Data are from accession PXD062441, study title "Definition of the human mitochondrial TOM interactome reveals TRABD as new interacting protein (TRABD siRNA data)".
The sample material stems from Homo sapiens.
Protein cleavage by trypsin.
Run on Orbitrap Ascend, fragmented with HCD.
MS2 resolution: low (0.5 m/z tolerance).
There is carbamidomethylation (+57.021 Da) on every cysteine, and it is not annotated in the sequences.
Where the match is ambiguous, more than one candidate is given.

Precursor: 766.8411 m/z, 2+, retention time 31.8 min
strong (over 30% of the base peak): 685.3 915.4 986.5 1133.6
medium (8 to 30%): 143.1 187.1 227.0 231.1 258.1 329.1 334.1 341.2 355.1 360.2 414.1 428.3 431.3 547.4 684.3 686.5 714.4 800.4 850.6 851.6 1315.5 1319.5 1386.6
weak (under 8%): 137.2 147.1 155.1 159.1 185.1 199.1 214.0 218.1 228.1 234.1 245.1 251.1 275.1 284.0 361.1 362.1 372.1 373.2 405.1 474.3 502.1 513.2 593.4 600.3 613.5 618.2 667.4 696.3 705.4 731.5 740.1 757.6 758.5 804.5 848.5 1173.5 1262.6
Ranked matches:
1. AAAGEFADDPCSSVK(+8.01), 99%
Molecular formula: C57[13C]6H97N15[15N]2O25S; Calculated monoisotopic mass: 1531.6704 Da; Explained intensity: 55%; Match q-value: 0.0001; Precursor neutral mass: 1531.668 Da
Identified fragments: y1 = 155.1; y3 = 341.2; y4 = 428.3; y6 = 685.3; y7 = 800.4; y8 = 915.4; y9 = 986.5; y10 = 1133.6; y11 = 1262.6; y12 = 1319.5; y14^2 = 731.5; b2 = 143.1; b3 = 214.0; b6 = 547.4; b7 = 618.2; y1-18 = 137.2; y6-18 = 667.4; b7-18 = 600.3; a8 = 705.4; y6 M+1 = 686.5